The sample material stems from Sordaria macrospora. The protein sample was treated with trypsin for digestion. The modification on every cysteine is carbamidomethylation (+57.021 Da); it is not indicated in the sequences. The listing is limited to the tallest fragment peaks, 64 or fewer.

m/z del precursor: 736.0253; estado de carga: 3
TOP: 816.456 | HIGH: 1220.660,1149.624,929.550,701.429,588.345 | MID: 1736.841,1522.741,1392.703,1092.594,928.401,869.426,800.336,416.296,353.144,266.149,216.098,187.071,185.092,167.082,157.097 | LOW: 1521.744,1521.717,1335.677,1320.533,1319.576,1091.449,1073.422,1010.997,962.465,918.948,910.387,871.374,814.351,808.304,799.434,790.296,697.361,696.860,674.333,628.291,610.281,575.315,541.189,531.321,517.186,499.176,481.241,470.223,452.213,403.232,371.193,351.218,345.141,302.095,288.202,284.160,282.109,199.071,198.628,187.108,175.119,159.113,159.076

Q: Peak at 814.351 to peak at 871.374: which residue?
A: For a gap of 57.023, the match is glycine (G), with residue mass 57.021.

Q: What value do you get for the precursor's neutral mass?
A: The expression (m/z − 1.00728) × 3 evaluates to 2205.054 Da.

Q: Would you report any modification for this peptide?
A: Negative.

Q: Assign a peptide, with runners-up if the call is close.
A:
* ADPSVSQEGDAGYIDIGDKLR, secure

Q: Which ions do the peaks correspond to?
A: y1+ 175.12 | y2+ 288.20 | y3+ 416.30 | y4+ 531.32 | y5+ 588.35 | y6+ 701.43 | y6++ 351.22 | y7+ 816.46 | y9+ 1092.59 | y10+ 1149.62 | y10++ 575.32 | y11+ 1220.66 | y12+ 1335.68 | y13+ 1392.70 | y13++ 696.86 | y14+ 1521.74 | y16+ 1736.84 | b2+ 187.07 | b5+ 470.22 | b8+ 814.35 | b9+ 871.37 | y7-NH3+ 799.43 | b4-H2O+ 353.14 | b5-H2O+ 452.21 | a2+ 159.08 | int. PS-CO 157.10 | int. SV-CO 159.11 | int. PS-H2O 167.08 | int. PS 185.09 | int. SV 187.11 | int. SQ 216.10 | int. PSV-H2O 266.15 | int. PSV 284.16 | int. SQE 345.14 | int. PSVS 371.19 | int. PSVSQE 628.29

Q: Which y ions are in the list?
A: y1, y2, y3, y4, y5, y6, y7, y9, y10, y11, y12, y13, y14 and y16.

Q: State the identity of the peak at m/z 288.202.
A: m/z 288.202 represents y2+, namely the last 2 residues (LR), charge 1+.

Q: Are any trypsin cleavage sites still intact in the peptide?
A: 1 altogether: after K19.

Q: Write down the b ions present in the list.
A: b2, b5, b8 and b9.